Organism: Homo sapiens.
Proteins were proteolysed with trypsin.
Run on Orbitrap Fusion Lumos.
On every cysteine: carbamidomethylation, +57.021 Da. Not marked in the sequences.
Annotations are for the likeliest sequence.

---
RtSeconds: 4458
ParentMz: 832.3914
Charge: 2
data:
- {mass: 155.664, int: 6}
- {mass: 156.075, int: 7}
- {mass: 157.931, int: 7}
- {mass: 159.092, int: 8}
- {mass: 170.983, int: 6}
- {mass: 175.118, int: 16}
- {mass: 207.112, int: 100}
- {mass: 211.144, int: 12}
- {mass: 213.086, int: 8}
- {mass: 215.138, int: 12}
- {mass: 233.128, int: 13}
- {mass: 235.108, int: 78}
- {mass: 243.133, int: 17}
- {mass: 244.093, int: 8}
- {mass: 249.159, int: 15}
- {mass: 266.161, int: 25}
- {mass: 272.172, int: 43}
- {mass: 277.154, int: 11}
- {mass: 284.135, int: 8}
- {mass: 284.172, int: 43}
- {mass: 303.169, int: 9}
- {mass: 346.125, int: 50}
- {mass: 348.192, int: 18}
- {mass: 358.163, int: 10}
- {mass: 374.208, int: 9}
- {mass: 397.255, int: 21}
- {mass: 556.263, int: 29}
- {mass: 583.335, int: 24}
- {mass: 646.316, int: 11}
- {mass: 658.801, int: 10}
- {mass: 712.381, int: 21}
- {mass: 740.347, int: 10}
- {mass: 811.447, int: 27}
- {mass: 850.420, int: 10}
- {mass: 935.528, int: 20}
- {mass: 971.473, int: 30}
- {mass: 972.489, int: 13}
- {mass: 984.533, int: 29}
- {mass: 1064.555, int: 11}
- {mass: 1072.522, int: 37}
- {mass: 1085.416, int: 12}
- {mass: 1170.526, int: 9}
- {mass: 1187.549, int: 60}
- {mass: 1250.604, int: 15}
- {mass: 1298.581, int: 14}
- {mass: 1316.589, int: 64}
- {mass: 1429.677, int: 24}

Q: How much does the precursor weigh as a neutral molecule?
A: The calculation (m/z − 1.00728) × 2 returns 1662.768 Da.

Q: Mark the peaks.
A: 207.112: a2 | 235.108: b2 | 1316.589: y10 | 1187.549: y9 | 346.125: EDT internal | 284.172: y2 | 1072.522: y8 | 971.473: y7 | 811.447: y6 | 266.161: y2-H2O | 1429.677: y11 | 583.335: y4 | 397.255: y3 | 712.381: y5 | 348.192: b3 | 243.133: LE internal | 249.159: YL-CO internal | 1298.581: y10-H2O | 215.138: LE-CO internal | 277.154: YL internal | 358.163: LED internal | 658.801: y10++ | 1170.526: y9-NH3 | 159.092: W immonium

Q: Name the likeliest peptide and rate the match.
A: {"AYLEDTCVEWLHK": "99%"}

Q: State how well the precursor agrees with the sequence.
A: Error in ppm: -1.8 (calculated m/z 832.3929).

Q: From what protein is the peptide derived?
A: HLA class I histocompatibility antigen, alpha chain E (HLA-E, P13747), residues 179 to 191.

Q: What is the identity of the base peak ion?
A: The signal at m/z 207.112 corresponds to a2, namely the first 2 residues (AY), charge 1+, minus CO.